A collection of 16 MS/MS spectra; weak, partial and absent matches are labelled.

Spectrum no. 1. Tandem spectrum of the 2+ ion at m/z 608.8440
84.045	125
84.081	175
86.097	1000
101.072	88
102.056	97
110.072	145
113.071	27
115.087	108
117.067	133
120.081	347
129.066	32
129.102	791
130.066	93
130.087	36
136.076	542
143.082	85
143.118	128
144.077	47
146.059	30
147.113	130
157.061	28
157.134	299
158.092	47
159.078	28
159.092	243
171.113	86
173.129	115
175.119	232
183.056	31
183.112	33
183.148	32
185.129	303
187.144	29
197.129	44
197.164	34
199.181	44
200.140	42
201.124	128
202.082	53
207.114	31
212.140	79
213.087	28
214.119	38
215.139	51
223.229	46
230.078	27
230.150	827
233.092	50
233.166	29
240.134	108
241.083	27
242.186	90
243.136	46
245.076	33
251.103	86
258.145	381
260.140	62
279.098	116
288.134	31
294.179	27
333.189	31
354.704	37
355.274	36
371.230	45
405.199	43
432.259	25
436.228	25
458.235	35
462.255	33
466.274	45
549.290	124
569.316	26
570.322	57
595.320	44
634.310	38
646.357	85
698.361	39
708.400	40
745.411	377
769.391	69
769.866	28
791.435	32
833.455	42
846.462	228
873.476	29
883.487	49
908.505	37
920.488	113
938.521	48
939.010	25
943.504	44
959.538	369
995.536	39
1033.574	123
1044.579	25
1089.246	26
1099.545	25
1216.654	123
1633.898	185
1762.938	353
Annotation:
84.08	imm(K-NH3)
86.10	imm(L/I)
117.07	a1
129.10	y1-H2O
130.09	y1-NH3
147.11	y1
230.15	a2
240.13	b2-H2O
258.15	b2
371.23	b3
462.26	y4
549.29	y5
745.41	y7
846.46	y8
959.54	y9
Top hit: (cam)-SLLTPVSSLDK [65%] / anything else [35%]

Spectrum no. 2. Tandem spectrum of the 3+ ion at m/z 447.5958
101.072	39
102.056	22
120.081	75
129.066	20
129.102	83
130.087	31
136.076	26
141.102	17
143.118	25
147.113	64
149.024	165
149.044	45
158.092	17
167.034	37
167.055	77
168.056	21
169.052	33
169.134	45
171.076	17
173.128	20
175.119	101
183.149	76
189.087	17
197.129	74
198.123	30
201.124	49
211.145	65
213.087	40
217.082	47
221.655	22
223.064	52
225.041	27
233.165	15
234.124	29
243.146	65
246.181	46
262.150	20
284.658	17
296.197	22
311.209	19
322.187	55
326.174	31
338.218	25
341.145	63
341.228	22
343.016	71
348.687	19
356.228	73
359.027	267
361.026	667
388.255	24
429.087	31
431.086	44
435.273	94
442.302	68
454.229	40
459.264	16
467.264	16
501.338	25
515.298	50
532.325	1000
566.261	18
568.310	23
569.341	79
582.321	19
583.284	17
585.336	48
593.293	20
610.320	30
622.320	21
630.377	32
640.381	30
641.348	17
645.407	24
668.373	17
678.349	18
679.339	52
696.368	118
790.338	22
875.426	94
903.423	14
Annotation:
101.07	imm(Q)
120.08	imm(F)
158.09	y1-NH3
175.12	y1
243.15	b2
284.66	b5++
322.19	y2
338.22	b3-H2O
341.15	internal-PDQ
348.69	b6++
356.23	b3
435.27	y3
454.23	internal-LPDQ
515.30	y4-NH3
532.33	y4
568.31	b5
645.41	y5
668.37	a6
678.35	b6-H2O
679.34	b6-NH3
696.37	b6
Top hit: (cam)-GKLPDQIPLFR [55%] / GK(cam)LPDQIPLFR [15%] / anything else [30%]
Too few site-determining ions to place the modification firmly.

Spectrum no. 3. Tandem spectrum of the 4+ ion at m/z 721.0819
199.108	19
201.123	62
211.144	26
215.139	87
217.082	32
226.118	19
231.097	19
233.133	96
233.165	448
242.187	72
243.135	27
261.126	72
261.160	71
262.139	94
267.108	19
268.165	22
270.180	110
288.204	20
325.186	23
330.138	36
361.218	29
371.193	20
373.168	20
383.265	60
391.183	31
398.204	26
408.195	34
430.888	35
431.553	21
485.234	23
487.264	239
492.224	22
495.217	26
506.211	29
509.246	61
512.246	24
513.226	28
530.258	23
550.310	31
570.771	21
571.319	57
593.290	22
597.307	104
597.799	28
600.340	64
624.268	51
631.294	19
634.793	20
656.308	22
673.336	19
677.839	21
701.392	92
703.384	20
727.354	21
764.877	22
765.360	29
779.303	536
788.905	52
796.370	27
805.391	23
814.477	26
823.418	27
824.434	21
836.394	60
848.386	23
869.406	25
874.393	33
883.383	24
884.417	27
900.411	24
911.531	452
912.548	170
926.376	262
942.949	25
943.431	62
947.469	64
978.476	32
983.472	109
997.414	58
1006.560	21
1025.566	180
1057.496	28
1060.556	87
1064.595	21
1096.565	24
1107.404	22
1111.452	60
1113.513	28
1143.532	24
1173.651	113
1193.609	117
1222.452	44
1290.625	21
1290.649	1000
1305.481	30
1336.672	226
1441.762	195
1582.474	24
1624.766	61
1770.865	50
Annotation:
233.17	a2
261.16	b2
262.14	y2
371.19	internal-QEL
373.17	y3-H2O
391.18	y3
506.21	y4
656.31	b6
764.88	b14++
779.30	y7
874.39	y24+++
884.42	b8
926.38	y8
942.95	b17++
978.48	b18++
997.41	y9
1111.45	y10
1113.51	y20++
1143.53	b11
1624.77	b15-NH3
1770.87	b16
Top hit: FIGNSHLDTASKQELENAFGSEDEDK [90%]

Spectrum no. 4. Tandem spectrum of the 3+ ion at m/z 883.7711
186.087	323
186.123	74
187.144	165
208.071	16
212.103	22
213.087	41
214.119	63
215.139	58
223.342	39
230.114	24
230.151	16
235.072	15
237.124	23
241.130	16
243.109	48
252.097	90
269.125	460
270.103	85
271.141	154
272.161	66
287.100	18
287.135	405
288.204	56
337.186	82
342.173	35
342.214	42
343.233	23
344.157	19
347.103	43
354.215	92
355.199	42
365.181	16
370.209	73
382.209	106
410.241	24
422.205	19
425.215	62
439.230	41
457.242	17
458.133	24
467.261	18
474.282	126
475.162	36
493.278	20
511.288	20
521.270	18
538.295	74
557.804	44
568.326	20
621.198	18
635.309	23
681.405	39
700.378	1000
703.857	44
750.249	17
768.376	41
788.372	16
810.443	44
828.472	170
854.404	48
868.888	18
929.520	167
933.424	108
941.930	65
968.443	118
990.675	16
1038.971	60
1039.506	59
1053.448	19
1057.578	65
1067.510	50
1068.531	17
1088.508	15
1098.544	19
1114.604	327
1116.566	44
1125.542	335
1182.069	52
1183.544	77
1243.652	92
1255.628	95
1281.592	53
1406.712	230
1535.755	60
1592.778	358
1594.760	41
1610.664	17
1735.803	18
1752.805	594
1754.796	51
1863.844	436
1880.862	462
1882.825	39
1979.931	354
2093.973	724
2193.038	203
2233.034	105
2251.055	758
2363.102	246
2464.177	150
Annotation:
186.09	b2
186.12	internal-VN-CO
187.14	internal-TI-CO
212.10	internal-QT-H2O
214.12	internal-VN
215.14	internal-TI
230.11	internal-QT
230.15	internal-TK
269.13	b3-H2O
271.14	internal-GVN
272.16	internal-TIG
287.14	b3
288.20	y2
337.19	internal-KPE-H2O
347.10	internal-C(cam)GE
355.20	internal-KPE
370.21	internal-GVNV
382.21	b4-H2O
439.23	b5-H2O
457.24	b5
474.28	y3
475.16	internal-QC(cam)GE
538.30	b6-H2O
557.80	y9++
700.38	y5
703.86	y11++
768.38	y12++
788.37	y13-NH3++
828.47	y6
929.52	y7
1038.97	y17-NH3++
1039.51	b10-H2O
1057.58	y8
1088.51	b20++
1114.60	y9
1125.54	y19++
1182.07	y20++
1243.65	y10
1406.71	y11
1535.76	y12
1592.78	y13
1752.81	y14
1863.84	y15-NH3
1880.86	y15
1979.93	y16
2093.97	y17
2193.04	y18
2233.03	y19-NH3
2464.18	y21
Top hit: GQTIGVNVQC(cam)GEYEGQTKPEWIR [90%]

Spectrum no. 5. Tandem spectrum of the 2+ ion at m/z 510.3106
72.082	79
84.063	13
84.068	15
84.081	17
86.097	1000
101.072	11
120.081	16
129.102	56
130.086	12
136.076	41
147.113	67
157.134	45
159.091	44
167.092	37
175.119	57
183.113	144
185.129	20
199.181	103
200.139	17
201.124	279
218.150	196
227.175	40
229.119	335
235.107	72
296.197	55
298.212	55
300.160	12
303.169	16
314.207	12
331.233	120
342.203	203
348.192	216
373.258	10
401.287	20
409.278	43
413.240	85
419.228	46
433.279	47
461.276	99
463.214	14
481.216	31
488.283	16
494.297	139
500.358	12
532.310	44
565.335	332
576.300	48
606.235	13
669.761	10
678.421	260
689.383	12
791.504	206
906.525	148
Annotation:
84.08	imm(K-NH3)
86.10	imm(L/I)
129.10	y1-H2O
130.09	y1-NH3
136.08	imm(Y)
147.11	y1
157.13	internal-LA-CO
185.13	internal-LA
199.18	internal-LL-CO
200.14	y2-H2O
201.12	a2
218.15	y2
227.18	internal-LL
229.12	b2
235.11	internal-AY
298.21	internal-LLA
314.21	a3
331.23	y3
342.20	b3
348.19	internal-LAY
413.24	internal-DLLA
419.23	internal-AYIA
461.28	internal-LLAY
494.30	y4
565.34	y5
678.42	y6
689.38	b6
791.50	y7
906.53	y8
Top hit: LDLLAYIAK [99%]

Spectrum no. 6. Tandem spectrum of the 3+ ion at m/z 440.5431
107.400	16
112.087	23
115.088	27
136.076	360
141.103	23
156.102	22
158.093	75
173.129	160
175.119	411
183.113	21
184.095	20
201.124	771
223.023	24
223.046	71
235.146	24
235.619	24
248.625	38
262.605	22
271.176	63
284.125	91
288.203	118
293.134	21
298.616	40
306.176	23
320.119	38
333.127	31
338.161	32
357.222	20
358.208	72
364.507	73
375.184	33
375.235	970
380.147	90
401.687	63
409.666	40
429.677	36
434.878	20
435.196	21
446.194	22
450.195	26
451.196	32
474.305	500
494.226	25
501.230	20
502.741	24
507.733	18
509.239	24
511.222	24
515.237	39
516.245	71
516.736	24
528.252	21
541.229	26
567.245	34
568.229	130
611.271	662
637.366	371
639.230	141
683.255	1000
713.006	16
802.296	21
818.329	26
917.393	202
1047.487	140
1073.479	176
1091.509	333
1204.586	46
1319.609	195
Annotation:
112.09	imm(R-NH3)
136.08	imm(Y)
158.09	y1-NH3
175.12	y1
201.12	a2
271.18	y2-NH3
288.20	y2
357.22	y3-H2O
358.21	y3-NH3
364.51	y9+++
375.24	y3
446.19	y7++
474.31	y4
494.23	y8-NH3++
502.74	y8++
637.37	y5
683.26	b6
1091.51	y9
1204.59	y10
1319.61	precursor
Top hit: DISLTDYVSLR + a calcium ion in place of two protons (+37.947 Da) (site open) [90%]

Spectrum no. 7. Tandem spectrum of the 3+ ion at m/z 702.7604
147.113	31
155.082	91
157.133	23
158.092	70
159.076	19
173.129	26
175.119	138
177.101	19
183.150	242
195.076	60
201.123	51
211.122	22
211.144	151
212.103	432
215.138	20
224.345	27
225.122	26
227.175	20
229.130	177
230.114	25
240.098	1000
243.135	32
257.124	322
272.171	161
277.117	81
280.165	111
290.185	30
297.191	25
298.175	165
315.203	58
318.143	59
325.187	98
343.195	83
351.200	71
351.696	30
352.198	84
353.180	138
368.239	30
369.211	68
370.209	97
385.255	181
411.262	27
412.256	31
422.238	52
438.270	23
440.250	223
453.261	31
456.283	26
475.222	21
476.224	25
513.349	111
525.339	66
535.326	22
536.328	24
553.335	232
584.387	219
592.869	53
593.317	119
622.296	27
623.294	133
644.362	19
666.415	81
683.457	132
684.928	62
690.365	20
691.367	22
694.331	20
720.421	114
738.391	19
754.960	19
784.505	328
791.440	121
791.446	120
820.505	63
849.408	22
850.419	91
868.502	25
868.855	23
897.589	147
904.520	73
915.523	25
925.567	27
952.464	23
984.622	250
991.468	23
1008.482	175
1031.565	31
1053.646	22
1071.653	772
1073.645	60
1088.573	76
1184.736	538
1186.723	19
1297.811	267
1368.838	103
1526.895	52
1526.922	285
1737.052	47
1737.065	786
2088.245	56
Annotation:
158.09	a1
159.08	internal-SA
173.13	internal-LS-CO
175.12	y1
183.15	internal-LP-CO
201.12	internal-LS
211.14	internal-LP
212.10	internal-SAA-H2O
215.14	internal-LT
227.18	internal-LL
229.13	a2
230.11	internal-SAA
240.10	b2-NH3
257.12	b2
272.17	y2
280.17	internal-PLS-H2O
298.18	internal-PLS
343.20	internal-LSAA
352.20	b3-H2O
353.18	b3-NH3
369.21	internal-PLSA
370.21	b3
385.26	y3
411.26	internal-LPLS
440.25	internal-PLSAA
513.35	y4
536.33	y10++
553.34	internal-PLSAAL
584.39	y5
592.87	y11++
683.46	y6
684.93	y13++
754.96	y15-H2O++
784.51	y7
791.44	b8-H2O
820.51	y16++
897.59	y8
904.52	b9-H2O
925.57	y18++
984.62	y9
1053.65	y10-H2O
1071.65	y10
1184.74	y11
1297.81	y12
1368.84	y13
1526.92	y15
1737.07	y17
Top hit: (cam)-QALPLSAALLSSLTVAKLPR [50%] / anything else [50%]

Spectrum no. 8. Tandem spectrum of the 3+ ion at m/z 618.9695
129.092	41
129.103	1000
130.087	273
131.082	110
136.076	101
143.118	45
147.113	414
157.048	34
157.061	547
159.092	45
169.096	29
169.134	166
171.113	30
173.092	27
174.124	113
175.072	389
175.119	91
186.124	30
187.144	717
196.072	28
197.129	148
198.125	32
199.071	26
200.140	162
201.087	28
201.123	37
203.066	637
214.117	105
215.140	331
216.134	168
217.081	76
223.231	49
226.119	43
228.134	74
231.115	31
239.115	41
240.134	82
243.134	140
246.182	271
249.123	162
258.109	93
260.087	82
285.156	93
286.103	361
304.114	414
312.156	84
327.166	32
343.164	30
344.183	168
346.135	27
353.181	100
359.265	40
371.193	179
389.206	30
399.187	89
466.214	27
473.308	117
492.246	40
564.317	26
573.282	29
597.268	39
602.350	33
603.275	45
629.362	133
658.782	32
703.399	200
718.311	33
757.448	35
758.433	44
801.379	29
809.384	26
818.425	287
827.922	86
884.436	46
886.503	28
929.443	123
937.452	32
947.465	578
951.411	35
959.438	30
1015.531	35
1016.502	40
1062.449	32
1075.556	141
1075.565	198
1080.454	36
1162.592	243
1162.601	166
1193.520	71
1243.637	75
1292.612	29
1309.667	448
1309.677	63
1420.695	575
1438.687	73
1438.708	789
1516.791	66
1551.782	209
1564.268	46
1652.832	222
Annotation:
129.10	y1-H2O
130.09	y1-NH3
147.11	y1
175.07	a2
187.14	internal-TI-CO
197.13	internal-TI-H2O
198.13	internal-SK-H2O
199.07	internal-DT-H2O
200.14	internal-NL-CO
203.07	b2
215.14	internal-TI
216.13	internal-SK
217.08	internal-DT
228.13	internal-NL
243.13	internal-IE
246.18	y2
286.10	b3-H2O
304.11	b3
344.18	internal-TIE
359.27	y3
399.19	b4-H2O
473.31	y4
492.25	internal-EFSK
602.35	y5
703.40	y6
818.43	y7
884.44	y15++
947.47	y8
1075.57	y9
1162.59	y10
1309.67	y11
1420.70	y12-H2O
1438.71	y12
1551.78	y13
1652.83	y14
Top hit: SDTIEFSKEDTENLVK [99%]

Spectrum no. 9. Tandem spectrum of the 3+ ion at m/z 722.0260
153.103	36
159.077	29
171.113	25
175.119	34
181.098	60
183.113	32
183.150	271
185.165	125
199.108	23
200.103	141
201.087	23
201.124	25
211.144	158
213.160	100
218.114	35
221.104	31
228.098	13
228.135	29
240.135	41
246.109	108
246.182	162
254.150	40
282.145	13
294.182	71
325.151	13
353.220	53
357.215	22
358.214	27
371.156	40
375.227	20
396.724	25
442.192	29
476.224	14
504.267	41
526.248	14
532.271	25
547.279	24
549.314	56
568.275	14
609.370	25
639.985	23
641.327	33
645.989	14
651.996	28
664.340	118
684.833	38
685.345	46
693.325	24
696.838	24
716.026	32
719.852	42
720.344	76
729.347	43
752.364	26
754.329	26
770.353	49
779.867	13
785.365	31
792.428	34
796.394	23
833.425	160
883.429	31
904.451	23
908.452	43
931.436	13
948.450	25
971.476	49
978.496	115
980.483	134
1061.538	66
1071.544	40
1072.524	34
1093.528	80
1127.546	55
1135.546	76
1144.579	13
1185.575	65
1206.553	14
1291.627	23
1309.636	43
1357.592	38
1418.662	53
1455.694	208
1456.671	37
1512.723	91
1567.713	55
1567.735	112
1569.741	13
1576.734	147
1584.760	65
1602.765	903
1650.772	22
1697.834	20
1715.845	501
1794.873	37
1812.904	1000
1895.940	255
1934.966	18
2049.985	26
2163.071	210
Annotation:
175.12	y1
201.12	a2
396.72	y6++
549.31	y4
664.34	y5
716.03	precursor-NH3+++
792.43	y6
904.45	y7-NH3
971.48	b8
978.50	y8
1093.53	y9
1185.58	b10
1934.97	y16
2049.99	y17
2163.07	precursor
Top hit: LDQTERDIVDGEKDFQVR picked at isotope +1 [90%]

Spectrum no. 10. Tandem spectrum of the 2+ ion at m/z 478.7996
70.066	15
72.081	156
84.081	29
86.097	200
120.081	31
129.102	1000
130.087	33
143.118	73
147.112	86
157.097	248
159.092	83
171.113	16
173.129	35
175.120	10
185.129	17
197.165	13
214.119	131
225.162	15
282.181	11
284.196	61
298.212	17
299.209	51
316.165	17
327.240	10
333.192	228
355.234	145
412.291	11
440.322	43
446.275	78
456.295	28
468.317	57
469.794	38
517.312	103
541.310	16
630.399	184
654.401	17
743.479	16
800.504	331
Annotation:
72.08	imm(V)
84.08	imm(K-NH3)
86.10	imm(L/I)
129.10	a2
130.09	y1-NH3
143.12	internal-GL-CO
147.11	y1
157.10	b2
159.09	imm(W)
171.11	internal-GL
185.13	internal-LA
214.12	b3
284.20	internal-GLL
298.21	internal-LLA
316.17	y2-NH3
333.19	y2
355.23	internal-GLLA
446.28	y3
469.79	precursor-H2O++
517.31	y4
630.40	y5
743.48	y6
800.50	y7
Top hit: GVGLLALWK [99%]

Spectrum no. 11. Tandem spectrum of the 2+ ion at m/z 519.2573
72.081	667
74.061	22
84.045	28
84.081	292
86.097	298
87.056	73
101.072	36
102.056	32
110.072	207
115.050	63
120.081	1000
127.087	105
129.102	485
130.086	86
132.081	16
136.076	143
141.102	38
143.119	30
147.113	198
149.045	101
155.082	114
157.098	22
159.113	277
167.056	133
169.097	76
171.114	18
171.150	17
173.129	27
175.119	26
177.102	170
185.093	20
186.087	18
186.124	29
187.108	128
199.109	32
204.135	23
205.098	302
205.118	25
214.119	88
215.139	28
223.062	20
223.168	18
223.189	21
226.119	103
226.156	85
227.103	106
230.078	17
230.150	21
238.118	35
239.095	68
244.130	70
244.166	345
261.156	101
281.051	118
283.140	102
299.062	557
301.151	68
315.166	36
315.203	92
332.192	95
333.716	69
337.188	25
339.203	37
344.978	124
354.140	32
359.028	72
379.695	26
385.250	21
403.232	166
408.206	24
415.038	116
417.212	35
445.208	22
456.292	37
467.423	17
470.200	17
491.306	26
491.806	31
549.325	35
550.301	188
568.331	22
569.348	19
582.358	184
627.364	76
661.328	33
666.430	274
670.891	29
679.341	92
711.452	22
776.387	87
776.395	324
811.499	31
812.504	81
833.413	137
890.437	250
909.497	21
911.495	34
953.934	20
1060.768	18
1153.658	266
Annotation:
84.05	imm(E-H2O)
84.08	imm(K-NH3)
87.06	imm(N)
102.06	imm(E)
120.08	imm(F)
129.10	y1-H2O
130.09	y1-NH3
147.11	y1
177.10	a2
205.10	b2
244.13	y2-NH3
261.16	y2
315.17	y3-NH3
332.19	y3
379.70	y7-H2O++
403.23	y4
408.21	y8-H2O++
417.21	y8++
445.21	internal-PEFA
470.20	b5-H2O
550.30	y5
661.33	y6-H2O
679.34	y6
776.40	y7
833.41	y8
890.44	y9
Top hit: FGGPEFAANK [99%]

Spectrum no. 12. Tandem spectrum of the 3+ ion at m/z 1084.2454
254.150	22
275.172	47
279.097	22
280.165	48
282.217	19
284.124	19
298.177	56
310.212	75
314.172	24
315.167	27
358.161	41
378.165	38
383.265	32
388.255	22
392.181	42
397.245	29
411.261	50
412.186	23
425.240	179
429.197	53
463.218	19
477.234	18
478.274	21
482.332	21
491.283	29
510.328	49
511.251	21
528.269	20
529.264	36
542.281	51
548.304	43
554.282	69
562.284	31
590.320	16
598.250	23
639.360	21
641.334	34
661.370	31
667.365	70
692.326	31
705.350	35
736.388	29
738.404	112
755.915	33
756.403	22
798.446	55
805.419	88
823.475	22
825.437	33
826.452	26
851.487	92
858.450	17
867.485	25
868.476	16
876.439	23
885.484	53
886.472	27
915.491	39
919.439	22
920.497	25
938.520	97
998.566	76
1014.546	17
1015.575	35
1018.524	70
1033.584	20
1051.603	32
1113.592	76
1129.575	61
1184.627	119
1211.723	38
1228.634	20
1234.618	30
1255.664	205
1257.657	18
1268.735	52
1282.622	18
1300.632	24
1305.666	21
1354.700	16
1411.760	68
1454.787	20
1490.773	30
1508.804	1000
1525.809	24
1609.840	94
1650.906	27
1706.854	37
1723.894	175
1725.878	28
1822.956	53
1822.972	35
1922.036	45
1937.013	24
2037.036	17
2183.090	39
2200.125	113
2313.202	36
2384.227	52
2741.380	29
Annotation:
254.15	internal-PGV
275.17	y2
279.10	internal-YD
280.17	b3-H2O
298.18	b3
310.21	internal-PLV
314.17	internal-ELA
315.17	internal-VNT
358.16	internal-DEL
378.17	internal-YDV
383.27	a4
392.18	internal-LYD
397.25	internal-SPLV
411.26	b4
425.24	internal-PLVD
429.20	internal-DELA
463.22	internal-ALYD
477.23	internal-YDVV
482.33	a5
510.33	b5
511.25	internal-PGVAAD
548.30	y5
554.28	internal-PLVDE
667.37	internal-PLVDEL
736.39	b7-H2O
798.45	y7
867.49	b8
885.48	y8
938.52	b9
998.57	y9
1033.58	b10-H2O
1051.60	b10
1113.59	y10
1184.63	y11
1255.66	y12
1411.76	y14
1508.80	y15
1525.81	y29++
1609.84	y16
1706.85	y17-NH3
1723.89	y17
1725.88	b16-NH3
1822.96	b17-NH3
1822.97	y18
1922.04	y19
2183.09	y21-NH3
2200.13	y21
2313.20	y22
2384.23	y23
2741.38	y26
Top hit: LSPLVDELALYDVVNTPGVAADLSHISSVAK(cam) [30%] / LSPLVDELALYDVVNTPGVAADLSH(cam)ISSVAK [20%] / anything else [50%]
Too few site-determining ions to place the modification firmly.

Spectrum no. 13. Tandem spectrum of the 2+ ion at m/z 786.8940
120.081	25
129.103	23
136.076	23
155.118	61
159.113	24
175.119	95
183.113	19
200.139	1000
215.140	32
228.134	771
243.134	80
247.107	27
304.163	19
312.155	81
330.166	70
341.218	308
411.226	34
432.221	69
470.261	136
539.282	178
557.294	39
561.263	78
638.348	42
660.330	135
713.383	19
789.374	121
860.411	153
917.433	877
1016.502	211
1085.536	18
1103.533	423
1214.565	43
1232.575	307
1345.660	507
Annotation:
175.12	y1
200.14	a2
215.14	internal-LE-CO
228.13	b2
243.13	internal-LE
304.16	y2
312.16	internal-LES-H2O
330.17	internal-LES
341.22	b3
432.22	y3
470.26	b4
539.28	b5-H2O
557.29	b5
561.26	y4
638.35	b6-H2O
660.33	y5
713.38	b7
789.37	y6
860.41	y7
917.43	y8
1016.50	y9
1103.53	y10
1214.57	y11-H2O
1232.58	y11
1345.66	y12
Top hit: (cam)-AVLESVGAEVEQER [70%] / anything else [30%]

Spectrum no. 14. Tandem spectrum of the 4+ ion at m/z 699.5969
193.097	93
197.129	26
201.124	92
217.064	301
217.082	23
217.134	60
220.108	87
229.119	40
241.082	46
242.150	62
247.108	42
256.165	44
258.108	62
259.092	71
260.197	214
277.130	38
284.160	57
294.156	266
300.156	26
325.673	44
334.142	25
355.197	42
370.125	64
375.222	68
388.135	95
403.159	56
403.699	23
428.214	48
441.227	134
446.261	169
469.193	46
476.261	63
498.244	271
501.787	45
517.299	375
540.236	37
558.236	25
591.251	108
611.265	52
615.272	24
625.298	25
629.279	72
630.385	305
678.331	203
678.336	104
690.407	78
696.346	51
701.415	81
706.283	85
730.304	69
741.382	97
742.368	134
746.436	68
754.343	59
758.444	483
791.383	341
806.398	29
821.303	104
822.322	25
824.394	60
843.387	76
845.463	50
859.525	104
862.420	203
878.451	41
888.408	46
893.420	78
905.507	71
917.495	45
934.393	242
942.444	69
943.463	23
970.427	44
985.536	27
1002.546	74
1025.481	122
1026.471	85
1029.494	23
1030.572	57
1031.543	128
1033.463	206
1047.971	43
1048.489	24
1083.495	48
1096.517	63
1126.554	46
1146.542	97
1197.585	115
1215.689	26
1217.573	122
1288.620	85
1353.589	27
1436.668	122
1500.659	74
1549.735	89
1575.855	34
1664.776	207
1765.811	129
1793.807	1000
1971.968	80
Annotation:
201.12	internal-LD-CO
217.08	internal-SE
229.12	internal-LD
242.15	internal-GAL
256.17	internal-ALA
258.11	internal-AAD
260.20	y2
294.16	b2
300.16	internal-ADL
375.22	y3
403.70	b7-H2O++
441.23	b3
446.26	y4
498.24	b4
501.79	y10++
517.30	y5
630.39	y6
678.34	b6-H2O
696.35	b6
701.42	y7
758.44	y8
806.40	b7-H2O
824.39	b7
878.45	y17++
888.41	b16-H2O++
893.42	b8-H2O
905.51	y9
985.54	y10-NH3
1002.55	y10
1047.97	b19++
1083.50	b20++
1436.67	b13
1549.74	b14
1664.78	b15
1765.81	a16
1793.81	b16
1971.97	y19
Top hit: (cam)-VHFGPTQSESTAHLDEPFGALAADLK [65%] / VH(cam)FGPTQSESTAHLDEPFGALAADLK [5%] / anything else [30%]
Too few site-determining ions to place the modification firmly.

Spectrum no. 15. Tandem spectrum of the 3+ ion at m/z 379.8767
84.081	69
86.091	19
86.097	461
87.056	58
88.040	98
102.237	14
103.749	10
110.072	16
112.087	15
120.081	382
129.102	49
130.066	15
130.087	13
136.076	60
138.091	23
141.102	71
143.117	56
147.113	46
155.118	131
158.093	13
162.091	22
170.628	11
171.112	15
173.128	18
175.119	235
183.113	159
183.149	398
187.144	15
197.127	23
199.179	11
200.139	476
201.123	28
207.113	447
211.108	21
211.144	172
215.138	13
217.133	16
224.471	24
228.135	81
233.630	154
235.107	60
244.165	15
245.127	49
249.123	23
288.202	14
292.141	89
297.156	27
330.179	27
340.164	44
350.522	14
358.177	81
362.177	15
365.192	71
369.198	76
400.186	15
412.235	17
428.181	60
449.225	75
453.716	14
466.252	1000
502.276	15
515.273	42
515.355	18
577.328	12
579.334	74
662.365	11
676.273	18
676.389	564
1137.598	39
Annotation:
86.10	imm(L/I)
87.06	a1
110.07	imm(H)
112.09	imm(R-NH3)
120.08	imm(F)
158.09	y1-NH3
173.13	internal-LS-CO
175.12	y1
183.11	internal-LS-H2O
183.15	internal-PL-CO
200.14	a2
201.12	internal-LS
207.11	internal-SF-CO
211.11	b2-NH3
211.14	internal-PL
217.13	internal-FP-CO
228.14	b2
233.63	y3++
235.11	internal-SF
245.13	internal-FP
292.14	internal-PH(cam)
297.16	b3-H2O
369.20	y2
412.24	y6++
449.23	y3-NH3
466.25	y3
502.28	internal-PLPH(cam)
579.33	y4
676.39	y5
Top hit: NLSFPLPH(cam)R [90%]

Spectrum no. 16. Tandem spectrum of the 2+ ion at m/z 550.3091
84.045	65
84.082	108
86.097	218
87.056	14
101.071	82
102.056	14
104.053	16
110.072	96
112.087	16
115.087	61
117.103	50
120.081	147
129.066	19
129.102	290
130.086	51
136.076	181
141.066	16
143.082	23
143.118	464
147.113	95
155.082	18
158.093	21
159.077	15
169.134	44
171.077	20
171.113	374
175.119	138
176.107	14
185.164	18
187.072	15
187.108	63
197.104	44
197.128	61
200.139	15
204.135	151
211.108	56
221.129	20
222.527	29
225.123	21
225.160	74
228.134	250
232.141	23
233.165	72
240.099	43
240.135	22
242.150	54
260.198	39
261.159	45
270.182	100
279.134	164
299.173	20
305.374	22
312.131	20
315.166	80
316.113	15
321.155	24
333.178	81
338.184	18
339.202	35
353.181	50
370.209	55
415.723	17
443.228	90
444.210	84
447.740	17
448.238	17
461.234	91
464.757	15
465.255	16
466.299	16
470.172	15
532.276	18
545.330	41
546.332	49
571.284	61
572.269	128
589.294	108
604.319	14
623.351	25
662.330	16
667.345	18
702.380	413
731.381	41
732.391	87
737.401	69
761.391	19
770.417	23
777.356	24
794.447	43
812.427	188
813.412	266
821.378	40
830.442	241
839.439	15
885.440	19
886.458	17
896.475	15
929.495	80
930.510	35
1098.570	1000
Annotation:
84.05	imm(Q-NH3)
84.08	imm(K-NH3)
86.10	imm(L/I)
101.07	imm(Q)
129.10	y1-H2O
130.09	y1-NH3
143.12	a2
147.11	y1
171.11	b2
200.14	internal-VQ-CO
228.13	internal-VQ
242.15	internal-QL
270.18	b3
315.17	y2-H2O
333.18	y2
370.21	internal-QLQ
415.72	y6++
443.23	y3-H2O
444.21	y3-NH3
461.23	y3
465.26	y7++
571.28	y4-H2O
572.27	y4-NH3
589.29	y4
702.38	y5
812.43	y6-H2O
813.41	y6-NH3
830.44	y6
929.50	y7
Top hit: GLVQLQQE(cam)K [70%] / anything else [30%]

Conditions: Biological source: Verticillium dahliae JR2. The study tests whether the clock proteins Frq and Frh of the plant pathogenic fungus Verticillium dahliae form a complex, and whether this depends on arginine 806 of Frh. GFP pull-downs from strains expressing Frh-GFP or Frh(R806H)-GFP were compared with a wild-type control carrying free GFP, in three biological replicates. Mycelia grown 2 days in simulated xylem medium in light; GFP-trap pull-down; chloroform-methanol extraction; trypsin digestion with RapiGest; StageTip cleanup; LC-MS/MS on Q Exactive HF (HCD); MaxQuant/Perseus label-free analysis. Proteins were digested with trypsin. Source instrument: Q Exactive HF. The peak lists were processed by MaxQuant, which moves fragments of known charge to their 1+ m/z.